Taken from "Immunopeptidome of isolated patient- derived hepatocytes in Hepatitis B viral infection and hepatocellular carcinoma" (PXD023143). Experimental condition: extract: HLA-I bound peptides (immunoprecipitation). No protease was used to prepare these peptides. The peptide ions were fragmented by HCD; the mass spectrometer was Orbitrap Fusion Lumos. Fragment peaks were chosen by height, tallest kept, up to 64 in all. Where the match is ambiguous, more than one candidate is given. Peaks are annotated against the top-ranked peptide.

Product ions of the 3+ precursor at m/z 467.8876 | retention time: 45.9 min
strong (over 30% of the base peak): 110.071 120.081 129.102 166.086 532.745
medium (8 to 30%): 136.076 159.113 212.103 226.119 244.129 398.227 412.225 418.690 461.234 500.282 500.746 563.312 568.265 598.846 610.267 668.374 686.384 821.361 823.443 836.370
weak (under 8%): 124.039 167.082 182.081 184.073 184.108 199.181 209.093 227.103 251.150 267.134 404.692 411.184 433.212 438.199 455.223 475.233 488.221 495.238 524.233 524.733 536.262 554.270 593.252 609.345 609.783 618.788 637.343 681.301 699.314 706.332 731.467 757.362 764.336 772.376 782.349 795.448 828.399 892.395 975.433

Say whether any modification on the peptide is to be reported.
Yes. Modification entry: oxidation on M6.

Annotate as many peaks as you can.
110.071	immonium H
120.081	immonium F
166.086	y1+
184.108	internal PN-CO
212.103	internal PN
226.119	b2-H2O+
227.103	b2-NH3+
244.129	b2+
251.150	internal HI
267.134	y2+
418.690	b7++
438.199	b4-NH3+
455.223	b4+
475.233	b8++
495.238	internal PM[+15.9949]HI
524.233	b9-NH3++
524.733	b9-NH3++ isotope
532.745	b9++
568.265	b10++
593.252	internal PNPM[+15.9949]H
609.783	b11-H2O++
610.267	internal PM[+15.9949]HID
618.788	b11++
681.301	b6-H2O+
699.314	b6+
706.332	internal PNPM[+15.9949]HI
772.376	b7-CH4SO+
836.370	b7+

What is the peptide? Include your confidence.
KDPNPM[+15.9949]HIDATF
Probability correct: 0.99

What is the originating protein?
Glycine amidinotransferase, mitochondrial (GATM, P50440), residues 297 to 308.

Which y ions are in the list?
y1 and y2.